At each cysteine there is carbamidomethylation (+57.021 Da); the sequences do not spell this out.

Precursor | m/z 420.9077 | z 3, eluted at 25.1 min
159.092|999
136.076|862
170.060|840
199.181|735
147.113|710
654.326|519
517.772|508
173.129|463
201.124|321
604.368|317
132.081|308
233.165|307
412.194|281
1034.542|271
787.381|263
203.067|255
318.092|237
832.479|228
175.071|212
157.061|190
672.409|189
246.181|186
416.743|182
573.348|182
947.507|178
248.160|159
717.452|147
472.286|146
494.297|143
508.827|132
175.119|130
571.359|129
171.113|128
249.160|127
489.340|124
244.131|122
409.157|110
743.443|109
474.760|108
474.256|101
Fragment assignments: 147.113 (y1+ +K), 248.160 (y2+ +T), 489.340 (y4+ +KL), 604.368 (y5+ +D), 717.452 (y6+ +I), 832.479 (y7+ +D), 416.743 (y7++), 947.507 (y8+ +D), 474.256 (y8++), 1034.542 (y9+ +S), 517.772 (y9++), 199.181 (a2+), 318.092 (internal SDD), 474.760 (y8++ isotope)
ID: IISDDIDKLTK (0.99)
Mods: none
Molecular formula: C55H97N13O20
Monoisotopic mass: 1259.6973 Da
Error: +3.2 ppm
Residues whose order the peaks leave open: K8-L9

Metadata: Experimental condition: organism: Plasmodium falciparum; strain: NF54; extract: streptavidin pull-down of biotinylated proteins; method: nanoLC-MS/MS Orbitrap Exploris 480 DDA positive mode. Cleaved with trypsin. Dissociation method: HCD.